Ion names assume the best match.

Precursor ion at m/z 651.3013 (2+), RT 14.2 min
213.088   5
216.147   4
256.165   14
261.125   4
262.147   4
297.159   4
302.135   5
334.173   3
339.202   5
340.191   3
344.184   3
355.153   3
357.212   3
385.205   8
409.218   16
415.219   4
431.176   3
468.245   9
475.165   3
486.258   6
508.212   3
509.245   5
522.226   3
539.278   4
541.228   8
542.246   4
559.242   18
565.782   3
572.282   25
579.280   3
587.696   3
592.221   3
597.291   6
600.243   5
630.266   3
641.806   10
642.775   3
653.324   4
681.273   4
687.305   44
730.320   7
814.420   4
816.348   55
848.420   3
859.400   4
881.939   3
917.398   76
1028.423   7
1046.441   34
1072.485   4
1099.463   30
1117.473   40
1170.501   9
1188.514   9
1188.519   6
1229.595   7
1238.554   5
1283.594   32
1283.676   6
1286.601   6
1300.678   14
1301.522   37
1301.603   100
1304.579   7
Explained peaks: 256.165 b_3, 262.147 y_2, 302.135 int. AET, 357.212 a_4, 385.205 b_4, 409.218 y_3, 431.176 int. AETE, 468.245 b_5-H2O, 475.165 int. ETED, 486.258 b_5, 559.242 y_9^2, 572.282 y_4, 597.291 b_6-H2O, 687.305 y_5, 730.320 b_7, 816.348 y_6, 917.398 y_7, 1028.423 y_8-H2O, 1046.441 y_8, 1099.463 y_9-H2O, 1117.473 y_9, 1170.501 y_10-H2O, 1188.519 y_10, 1301.603 precursor
Sequences that fit: {"LAAETEDYFSR": "confident"}
PTMs: none; Molecular formula: C57H84N14O21; Calculated monoisotopic mass: 1300.5935 Da; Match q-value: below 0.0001; Neutral mass: 1300.588 Da

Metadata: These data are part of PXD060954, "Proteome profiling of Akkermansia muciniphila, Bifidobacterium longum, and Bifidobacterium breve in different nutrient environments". The origin of the sample is Akkermansia muciniphila ATCC BAA-835. The sample: strain: ATCC BAA-835; treatment: monoculture; medium: BHI base medium; material: cell pellet; time: 24 h. Digest: trypsin. The experiment used timsTOF Pro as its mass spectrometer.